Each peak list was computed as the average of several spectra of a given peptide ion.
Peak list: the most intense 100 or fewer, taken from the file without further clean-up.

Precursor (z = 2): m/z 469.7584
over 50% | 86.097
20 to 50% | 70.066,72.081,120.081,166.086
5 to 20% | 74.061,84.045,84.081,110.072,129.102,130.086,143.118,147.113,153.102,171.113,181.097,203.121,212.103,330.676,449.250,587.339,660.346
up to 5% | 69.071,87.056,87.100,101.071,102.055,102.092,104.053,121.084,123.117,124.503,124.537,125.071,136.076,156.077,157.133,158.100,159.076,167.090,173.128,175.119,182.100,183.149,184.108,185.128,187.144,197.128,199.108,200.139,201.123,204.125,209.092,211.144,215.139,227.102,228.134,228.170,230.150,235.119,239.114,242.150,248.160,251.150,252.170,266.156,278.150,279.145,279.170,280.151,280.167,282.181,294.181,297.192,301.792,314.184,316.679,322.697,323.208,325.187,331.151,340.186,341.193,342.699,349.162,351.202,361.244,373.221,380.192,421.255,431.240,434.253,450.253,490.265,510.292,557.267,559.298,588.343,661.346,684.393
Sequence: TPIHPNIF 95%
PTMs: none | Theoretical neutral mass: 937.5022 Da | Intensity explained: 60% | From protein: DNA gyrase subunit B (gyrB, P0AES6) | Order not fixed by the main ion series: T1-P2, I3-H4, P5-N6
Ion assignments:
70.066,imm P
74.061,a1
86.097,imm L/I
87.056,imm N
87.100,imm L/I 13C
110.072,imm H
120.081,imm F
121.084,imm F 13C
166.086,y1
167.090,y1 13C
171.113,a2
181.097,b2-18
182.100,b2-18 13C
183.149,int. PI-28
184.108,int. PN-28
199.108,b2
200.139,int. NI-28
211.144,int. PI
212.103,int. PN
228.134,int. NI
235.119,int. HP
251.150,int. IH
279.170,y2
294.181,b3-18
325.187,int. PNI
330.676,b6^2+
349.162,int. HPN
421.255,a4
431.240,b4-18
449.250,b4
450.253,b4 13C
490.265,y4
559.298,int. PIHPN
660.346,b6
661.346,b6 13C

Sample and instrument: The material is from Escherichia coli. Fragmentation by HCD.